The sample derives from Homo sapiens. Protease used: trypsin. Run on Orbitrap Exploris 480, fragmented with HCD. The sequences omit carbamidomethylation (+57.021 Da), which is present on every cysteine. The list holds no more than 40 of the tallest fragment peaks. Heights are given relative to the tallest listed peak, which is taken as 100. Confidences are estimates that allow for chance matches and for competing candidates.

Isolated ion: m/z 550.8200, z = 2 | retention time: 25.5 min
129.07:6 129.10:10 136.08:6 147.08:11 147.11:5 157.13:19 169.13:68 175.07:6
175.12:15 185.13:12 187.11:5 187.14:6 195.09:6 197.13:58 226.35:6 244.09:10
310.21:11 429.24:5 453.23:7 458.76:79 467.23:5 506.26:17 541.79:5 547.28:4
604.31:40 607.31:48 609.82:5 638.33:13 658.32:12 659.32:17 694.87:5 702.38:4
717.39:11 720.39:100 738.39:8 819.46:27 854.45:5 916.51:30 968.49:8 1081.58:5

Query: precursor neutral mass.
M = (m/z − 1.00728) × 2 = 1099.625 Da.

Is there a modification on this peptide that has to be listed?
The answer is no.

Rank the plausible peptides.
LAPVITGTNSK
How sure: very strong
Other contenders: -

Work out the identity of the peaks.
720.39  y7
458.76  y9(2+)
169.13  internal PV-CO
197.13  internal PV
607.31  y6
916.51  y9
819.46  y8
157.13  a2
506.26  y5
185.13  b2
310.21  internal PVI
129.10  y1-H2O
147.11  y1
702.38  y7-H2O